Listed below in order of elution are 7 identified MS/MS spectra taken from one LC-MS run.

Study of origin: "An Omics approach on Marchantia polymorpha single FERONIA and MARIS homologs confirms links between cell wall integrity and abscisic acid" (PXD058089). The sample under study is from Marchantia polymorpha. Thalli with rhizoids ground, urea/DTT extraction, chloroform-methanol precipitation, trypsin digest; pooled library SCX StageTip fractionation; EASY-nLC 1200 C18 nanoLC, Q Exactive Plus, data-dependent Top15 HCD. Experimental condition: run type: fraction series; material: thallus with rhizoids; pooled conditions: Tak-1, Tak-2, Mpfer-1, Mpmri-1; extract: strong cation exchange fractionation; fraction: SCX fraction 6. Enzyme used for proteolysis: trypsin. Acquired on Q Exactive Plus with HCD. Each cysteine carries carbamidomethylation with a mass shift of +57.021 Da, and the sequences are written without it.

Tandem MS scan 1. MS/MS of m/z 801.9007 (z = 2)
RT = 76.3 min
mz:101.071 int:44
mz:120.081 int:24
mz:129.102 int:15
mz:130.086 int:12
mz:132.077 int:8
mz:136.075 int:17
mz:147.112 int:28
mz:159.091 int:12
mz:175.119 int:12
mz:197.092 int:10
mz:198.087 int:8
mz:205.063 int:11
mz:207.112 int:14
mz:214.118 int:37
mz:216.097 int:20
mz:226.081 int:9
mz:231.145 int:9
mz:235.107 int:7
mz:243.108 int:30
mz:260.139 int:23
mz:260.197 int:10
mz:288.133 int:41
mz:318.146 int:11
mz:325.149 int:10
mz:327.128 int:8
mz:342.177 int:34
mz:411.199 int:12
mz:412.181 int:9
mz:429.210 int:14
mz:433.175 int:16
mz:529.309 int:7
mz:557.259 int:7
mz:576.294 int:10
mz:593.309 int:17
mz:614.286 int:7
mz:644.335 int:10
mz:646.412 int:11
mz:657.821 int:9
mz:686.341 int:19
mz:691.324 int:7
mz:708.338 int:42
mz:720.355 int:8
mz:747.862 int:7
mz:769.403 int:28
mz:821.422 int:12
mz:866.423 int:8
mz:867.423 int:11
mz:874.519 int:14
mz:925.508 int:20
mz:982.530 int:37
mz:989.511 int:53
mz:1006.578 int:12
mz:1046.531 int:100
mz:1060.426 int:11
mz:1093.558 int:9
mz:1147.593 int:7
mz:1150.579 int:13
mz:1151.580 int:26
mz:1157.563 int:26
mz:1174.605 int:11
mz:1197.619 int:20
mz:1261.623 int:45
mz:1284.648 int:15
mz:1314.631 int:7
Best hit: VNQSQGPAIDM[Oxidation]WIK
Confidence: very high, 99%
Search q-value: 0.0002
Organism: Marchantia polymorpha
Fragment matches:
y1: 147.112
y2: 260.197
y4: 593.309
y5: 708.338
y6: 821.422
y8: 989.511
y9: 1046.531
y11: 1261.623
b2: 214.118
b3: 342.177
b4: 429.210
b6: 614.286
y1-18: 129.102
y1-17: 130.086
y4-64: 529.309
y5-64: 644.335
y8-64: 925.508
y9-64: 982.530
y10-17: 1157.563
y11-64: 1197.619
y12-18^2: 686.341
b2-17: 197.092
b3-17: 325.149
b4-18: 411.199
b4-17: 412.181
int QS-18: 198.087
int QS: 216.097
int NQ: 243.108
immonium Q: 101.071
immonium W: 159.091

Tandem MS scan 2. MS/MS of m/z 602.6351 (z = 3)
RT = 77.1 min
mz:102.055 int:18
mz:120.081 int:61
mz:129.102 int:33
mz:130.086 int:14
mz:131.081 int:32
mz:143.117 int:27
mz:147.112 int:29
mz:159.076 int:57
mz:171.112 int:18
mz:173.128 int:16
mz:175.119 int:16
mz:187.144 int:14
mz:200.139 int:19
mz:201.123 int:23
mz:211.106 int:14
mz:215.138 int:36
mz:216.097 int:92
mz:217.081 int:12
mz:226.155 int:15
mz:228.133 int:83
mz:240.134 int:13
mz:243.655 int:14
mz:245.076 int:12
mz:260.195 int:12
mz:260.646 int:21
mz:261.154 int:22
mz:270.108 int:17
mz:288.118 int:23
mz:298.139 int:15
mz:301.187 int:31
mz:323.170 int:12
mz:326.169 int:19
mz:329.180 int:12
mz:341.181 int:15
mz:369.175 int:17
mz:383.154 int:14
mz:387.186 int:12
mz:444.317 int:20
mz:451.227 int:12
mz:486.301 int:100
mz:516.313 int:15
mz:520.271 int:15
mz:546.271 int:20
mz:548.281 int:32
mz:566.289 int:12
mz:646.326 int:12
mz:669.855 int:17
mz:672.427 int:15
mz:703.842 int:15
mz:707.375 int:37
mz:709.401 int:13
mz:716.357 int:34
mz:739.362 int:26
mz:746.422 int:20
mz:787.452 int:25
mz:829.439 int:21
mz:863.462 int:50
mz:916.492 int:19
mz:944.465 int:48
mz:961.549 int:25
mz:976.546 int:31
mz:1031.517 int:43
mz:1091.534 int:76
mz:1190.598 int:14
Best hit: TGGLADTVFDIDDPKNK
Confidence: very high, 99%
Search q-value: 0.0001
Fragment matches:
y1: 147.112
y2: 261.154
y2^2: 131.081
y4: 486.301
y4^2: 243.655
y6: 716.357
y7: 829.439
y8: 944.465
y9: 1091.534
y9^2: 546.271
y10: 1190.598
y11^2: 646.326
y12^2: 703.842
y13^2: 739.362
b2: 159.076
b3: 216.097
b4: 329.180
y1-18: 129.102
y1-17: 130.086
a4: 301.187
int GL-28: 143.117
int GL: 171.112
int TV-28: 173.128
int TV: 201.123
int DT: 217.081
int PK: 226.155
int GGL: 228.133
int ADT-18: 270.108
int ADT: 288.118
int DPK: 341.181
int ADTV: 387.186
immonium F: 120.081
Another precursor seems to contribute: EKNPPPLDEDDIALLK, charge 3, m/z 602.99; its peaks: y2 260.195, y4 444.317, b5 566.289, y6 672.427, y7 787.452, y8 916.492, y9 1031.517

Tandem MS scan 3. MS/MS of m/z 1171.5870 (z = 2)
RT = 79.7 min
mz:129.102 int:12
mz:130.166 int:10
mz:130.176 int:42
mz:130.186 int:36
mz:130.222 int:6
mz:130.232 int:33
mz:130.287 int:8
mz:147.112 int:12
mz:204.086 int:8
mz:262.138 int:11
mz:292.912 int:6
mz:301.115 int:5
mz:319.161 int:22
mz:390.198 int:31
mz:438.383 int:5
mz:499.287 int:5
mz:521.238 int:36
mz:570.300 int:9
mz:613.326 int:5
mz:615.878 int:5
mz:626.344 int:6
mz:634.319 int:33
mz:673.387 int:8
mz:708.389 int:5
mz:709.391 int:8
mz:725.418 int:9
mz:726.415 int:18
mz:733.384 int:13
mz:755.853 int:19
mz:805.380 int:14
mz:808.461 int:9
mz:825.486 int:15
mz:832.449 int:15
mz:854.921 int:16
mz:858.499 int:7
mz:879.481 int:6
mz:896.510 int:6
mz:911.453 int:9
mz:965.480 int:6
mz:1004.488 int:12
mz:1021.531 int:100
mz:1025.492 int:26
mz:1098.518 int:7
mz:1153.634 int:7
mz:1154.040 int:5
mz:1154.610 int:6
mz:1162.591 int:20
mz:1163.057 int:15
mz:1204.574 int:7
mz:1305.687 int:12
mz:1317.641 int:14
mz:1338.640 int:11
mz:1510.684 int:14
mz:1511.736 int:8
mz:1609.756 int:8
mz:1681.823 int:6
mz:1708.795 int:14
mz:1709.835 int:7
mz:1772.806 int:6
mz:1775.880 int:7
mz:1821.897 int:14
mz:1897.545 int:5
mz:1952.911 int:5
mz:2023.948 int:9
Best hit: GQDIRPVGSDIAEGDVVLMAGDK
Confidence: very high, 99%
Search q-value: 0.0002
Fragment matches:
y1: 147.112
y2: 262.138
y3: 319.161
y4: 390.198
y5: 521.238
y6: 634.319
y7: 733.384
y8: 832.449
y10: 1004.488
y12: 1204.574
y13: 1317.641
y20^2: 1021.531
b3: 301.115
b5: 570.300
b10: 1025.492
b13: 1338.640
b15: 1510.684
b15^2: 755.853
b16: 1609.756
b16^2: 805.380
b17^2: 854.921
b18: 1821.897
b18^2: 911.453
b22^2: 1098.518
y1-18: 129.102
prec-18^2: 1162.591
prec-17^2: 1163.057

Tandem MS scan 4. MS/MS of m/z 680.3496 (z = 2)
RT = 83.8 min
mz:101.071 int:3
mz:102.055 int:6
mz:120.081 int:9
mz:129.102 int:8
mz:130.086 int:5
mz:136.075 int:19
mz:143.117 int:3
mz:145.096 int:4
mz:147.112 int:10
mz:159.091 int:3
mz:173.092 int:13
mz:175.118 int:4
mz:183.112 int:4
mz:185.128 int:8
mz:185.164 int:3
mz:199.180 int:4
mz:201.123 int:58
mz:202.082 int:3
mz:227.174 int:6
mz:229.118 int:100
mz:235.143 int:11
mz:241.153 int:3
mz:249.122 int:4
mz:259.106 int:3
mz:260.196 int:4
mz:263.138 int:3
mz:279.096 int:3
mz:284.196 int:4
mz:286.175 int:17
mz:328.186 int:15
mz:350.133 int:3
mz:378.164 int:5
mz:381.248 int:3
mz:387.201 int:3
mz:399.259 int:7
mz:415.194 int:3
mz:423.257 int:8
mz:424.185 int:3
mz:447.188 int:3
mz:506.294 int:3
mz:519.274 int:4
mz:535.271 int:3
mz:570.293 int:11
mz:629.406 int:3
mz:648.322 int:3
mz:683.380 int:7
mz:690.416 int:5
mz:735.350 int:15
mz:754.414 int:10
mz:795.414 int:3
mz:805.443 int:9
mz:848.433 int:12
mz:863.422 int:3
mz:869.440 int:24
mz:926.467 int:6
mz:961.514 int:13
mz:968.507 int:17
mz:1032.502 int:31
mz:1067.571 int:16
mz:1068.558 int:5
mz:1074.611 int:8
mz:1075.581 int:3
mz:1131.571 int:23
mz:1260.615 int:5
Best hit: VEVYDAIM[Oxidation]YLK
Confidence: very high, 99%
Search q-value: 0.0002
Organism: Marchantia polymorpha
Fragment matches:
y1: 147.112
y2: 260.196
y3: 423.257
y4: 570.293
y5: 683.380
y6: 754.414
y7: 869.440
y8: 1032.502
y9: 1131.571
y10: 1260.615
b2: 229.118
b3: 328.186
y1-18: 129.102
y1-17: 130.086
y4-64: 506.294
y6-64: 690.416
y7-64: 805.443
y8-64: 968.507
y9-64: 1067.571
a2: 201.123
int AI: 185.128
int VY-28: 235.143
int VY: 263.138
int YD: 279.096
int YDA: 350.133
int VYD: 378.164
int IM[Oxidation]Y: 424.185
int DAIM[Oxidation]: 447.188
immonium E: 102.055
immonium Y: 136.075
Another precursor seems to contribute: TALLLLSEGDLSK, charge 2, m/z 680.39; its peaks: b2 173.092, b3 286.175, b4 399.259, y5 519.274, y6 648.322, y7 735.350, y8 848.433, y9 961.514

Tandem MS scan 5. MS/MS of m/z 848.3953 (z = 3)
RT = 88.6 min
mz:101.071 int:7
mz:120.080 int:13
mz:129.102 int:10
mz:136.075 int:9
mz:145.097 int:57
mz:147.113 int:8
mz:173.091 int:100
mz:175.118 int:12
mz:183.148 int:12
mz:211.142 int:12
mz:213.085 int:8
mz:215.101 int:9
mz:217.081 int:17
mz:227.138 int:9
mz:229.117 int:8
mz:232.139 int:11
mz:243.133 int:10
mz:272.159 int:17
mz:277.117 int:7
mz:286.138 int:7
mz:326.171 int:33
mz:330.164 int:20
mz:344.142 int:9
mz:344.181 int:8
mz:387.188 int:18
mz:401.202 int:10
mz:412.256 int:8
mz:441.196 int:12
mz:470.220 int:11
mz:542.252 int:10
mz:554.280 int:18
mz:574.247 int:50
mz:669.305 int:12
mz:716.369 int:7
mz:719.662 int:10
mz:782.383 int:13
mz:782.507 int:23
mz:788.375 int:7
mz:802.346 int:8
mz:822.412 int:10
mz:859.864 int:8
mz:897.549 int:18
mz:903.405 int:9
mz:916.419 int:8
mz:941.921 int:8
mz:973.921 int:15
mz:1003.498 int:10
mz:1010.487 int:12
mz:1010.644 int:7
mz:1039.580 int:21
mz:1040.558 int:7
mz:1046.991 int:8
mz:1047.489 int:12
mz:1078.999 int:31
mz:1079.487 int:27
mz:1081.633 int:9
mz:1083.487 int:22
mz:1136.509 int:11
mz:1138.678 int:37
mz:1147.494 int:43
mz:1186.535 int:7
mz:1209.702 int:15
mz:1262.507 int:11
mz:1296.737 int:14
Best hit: TAVDPLDLDLDLDPM[Oxidation]DYQQHGR
Confidence: very high, 99%
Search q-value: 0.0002
Organism: Marchantia polymorpha
Fragment matches:
y1: 175.118
y2: 232.139
y6: 788.375
y7: 903.405
y9: 1147.494
y9^2: 574.247
y10: 1262.507
y14^2: 859.864
y15^2: 916.419
y16^2: 973.921
y18^2: 1078.999
y19^2: 1136.509
b2: 173.091
b3: 272.159
b4: 387.188
y9-64: 1083.487
y9-64^2: 542.252
y16-64^2: 941.921
y18-64^2: 1046.991
a2: 145.097
int PL-28: 183.148
int PL: 211.142
int DP: 213.085
int VD: 215.101
int LD: 229.117
int AVD: 286.138
int DPL: 326.171
int DLD: 344.142
int DPLD: 441.196
int PLDLD: 554.280
immonium Q: 101.071
immonium Y: 136.075
y18-64^2 M+1: 1047.489

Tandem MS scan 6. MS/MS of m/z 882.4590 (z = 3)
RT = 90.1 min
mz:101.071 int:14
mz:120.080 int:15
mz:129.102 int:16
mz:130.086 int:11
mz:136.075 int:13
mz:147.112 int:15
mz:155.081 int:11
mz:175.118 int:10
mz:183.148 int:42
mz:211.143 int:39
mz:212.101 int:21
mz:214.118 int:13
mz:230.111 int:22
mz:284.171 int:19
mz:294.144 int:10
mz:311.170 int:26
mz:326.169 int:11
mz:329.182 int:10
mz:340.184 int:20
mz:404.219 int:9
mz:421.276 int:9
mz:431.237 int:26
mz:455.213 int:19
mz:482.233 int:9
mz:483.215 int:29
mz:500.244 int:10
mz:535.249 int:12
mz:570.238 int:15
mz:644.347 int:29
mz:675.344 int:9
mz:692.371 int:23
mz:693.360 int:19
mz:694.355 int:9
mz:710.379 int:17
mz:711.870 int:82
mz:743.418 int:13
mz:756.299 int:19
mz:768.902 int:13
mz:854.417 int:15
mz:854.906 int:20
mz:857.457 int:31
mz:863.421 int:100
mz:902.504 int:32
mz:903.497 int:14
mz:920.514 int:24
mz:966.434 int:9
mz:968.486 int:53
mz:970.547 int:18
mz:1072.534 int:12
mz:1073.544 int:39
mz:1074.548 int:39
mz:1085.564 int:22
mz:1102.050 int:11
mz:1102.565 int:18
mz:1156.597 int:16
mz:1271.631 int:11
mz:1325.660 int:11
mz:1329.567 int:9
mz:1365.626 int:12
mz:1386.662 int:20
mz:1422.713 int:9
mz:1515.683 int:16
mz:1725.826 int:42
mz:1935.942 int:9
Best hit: QTVNGPLPLPLEDDADLNVNVFHK
Confidence: very high, 99%
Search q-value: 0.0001
Fragment matches:
y1: 147.112
y2: 284.171
y3: 431.237
y5: 644.347
y6: 743.418
y7: 857.457
y8: 970.547
y9: 1085.564
y10: 1156.597
y11: 1271.631
y12: 1386.662
y13: 1515.683
y15: 1725.826
y15^2: 863.421
y17: 1935.942
y17^2: 968.486
y19^2: 1073.544
y20^2: 1102.050
b2: 230.111
b3: 329.182
b5: 500.244
b7: 710.379
b9: 920.514
y1-18: 129.102
y1-17: 130.086
y15-18^2: 854.417
y15-17^2: 854.906
b2-18: 212.101
b3-18: 311.170
b5-18: 482.233
b5-17: 483.215
b7-18: 692.371
b7-17: 693.360
b9-18: 902.504
b9-17: 903.497
a1: 101.071
int GP: 155.081
int PL-28: 183.148
int PL: 211.143
int VN: 214.118
int PLE: 340.184
int PLPL: 421.276
int PLED: 455.213
int PLEDD: 570.238
immonium F: 120.080

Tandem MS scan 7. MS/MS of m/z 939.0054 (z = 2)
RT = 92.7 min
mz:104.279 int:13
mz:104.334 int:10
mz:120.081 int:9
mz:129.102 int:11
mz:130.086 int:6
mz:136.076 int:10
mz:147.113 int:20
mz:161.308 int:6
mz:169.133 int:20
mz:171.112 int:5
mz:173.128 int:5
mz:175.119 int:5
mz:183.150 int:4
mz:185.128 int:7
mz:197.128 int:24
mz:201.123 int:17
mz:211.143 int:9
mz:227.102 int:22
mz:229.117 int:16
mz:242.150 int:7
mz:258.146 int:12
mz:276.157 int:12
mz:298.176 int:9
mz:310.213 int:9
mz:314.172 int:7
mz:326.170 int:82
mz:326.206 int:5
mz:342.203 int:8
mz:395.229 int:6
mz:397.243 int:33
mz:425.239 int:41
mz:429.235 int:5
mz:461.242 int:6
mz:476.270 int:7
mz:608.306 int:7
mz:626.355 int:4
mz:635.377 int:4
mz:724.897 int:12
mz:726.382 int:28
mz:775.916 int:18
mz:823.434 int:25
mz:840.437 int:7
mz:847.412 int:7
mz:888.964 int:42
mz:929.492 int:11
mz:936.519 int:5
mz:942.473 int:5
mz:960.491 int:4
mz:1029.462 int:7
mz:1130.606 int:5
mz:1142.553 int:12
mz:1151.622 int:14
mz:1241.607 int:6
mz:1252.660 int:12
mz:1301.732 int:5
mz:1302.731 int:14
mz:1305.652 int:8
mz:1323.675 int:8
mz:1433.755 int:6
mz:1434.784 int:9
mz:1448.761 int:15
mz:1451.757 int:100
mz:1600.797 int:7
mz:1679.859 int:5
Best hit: DILSPVTGSAIPMTVTFK
Confidence: very high, 99%
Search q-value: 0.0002
Organism: Marchantia polymorpha
Fragment matches:
y1: 147.113
y3: 395.229
y6: 726.382
y7: 823.434
y8: 936.519
y12: 1252.660
y14: 1448.761
y14^2: 724.897
b2: 229.117
b3: 342.203
b4: 429.235
b12: 1151.622
y1-18: 129.102
y1-17: 130.086
a2: 201.123
int VTG: 258.146
int LSP: 298.176
int LSPV: 397.243
immonium F: 120.081